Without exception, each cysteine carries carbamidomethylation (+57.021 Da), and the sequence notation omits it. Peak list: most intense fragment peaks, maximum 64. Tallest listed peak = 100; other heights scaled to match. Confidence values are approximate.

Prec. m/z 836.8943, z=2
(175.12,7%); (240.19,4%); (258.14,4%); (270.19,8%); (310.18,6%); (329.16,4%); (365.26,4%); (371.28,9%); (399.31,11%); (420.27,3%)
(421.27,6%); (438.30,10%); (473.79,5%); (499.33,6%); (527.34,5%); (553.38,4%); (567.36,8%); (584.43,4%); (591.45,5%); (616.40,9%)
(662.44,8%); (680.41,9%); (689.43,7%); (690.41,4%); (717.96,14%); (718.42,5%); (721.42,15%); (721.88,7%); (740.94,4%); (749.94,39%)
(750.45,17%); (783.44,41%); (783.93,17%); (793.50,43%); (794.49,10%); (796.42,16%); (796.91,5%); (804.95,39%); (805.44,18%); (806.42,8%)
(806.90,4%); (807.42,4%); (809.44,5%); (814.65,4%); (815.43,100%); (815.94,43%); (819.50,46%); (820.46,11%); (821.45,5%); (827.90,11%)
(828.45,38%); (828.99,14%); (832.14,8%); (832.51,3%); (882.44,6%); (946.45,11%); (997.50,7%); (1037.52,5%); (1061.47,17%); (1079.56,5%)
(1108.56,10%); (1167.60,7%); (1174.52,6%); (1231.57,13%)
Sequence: [+43.0058]-MGPLGLDHM[+15.9949]ASSIER
Confidence: 80%
Runners-up: another sequence or form (confidence 20%)
Neutral mass: 1671.774 Da
Peak annotations:
b3 329.16
y3-H2O 399.31
y8 2+ 473.79
b5 499.33
a6 584.43
y5 591.45
y11 2+ 616.40
y6 662.44
y13 2+ 721.42
y14 2+ or b14 2+ 749.94
y7 809.44
precursor-H2O 2+ 827.90
y8 946.45
y9 1061.47
y10 1174.52
y11 1231.57

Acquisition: This sample is of Homo sapiens origin. Cleaved with trypsin. Note that the data were acquired on Orbitrap Fusion Lumos with HCD fragmentation. MS2 resolution: low (0.5 m/z tolerance).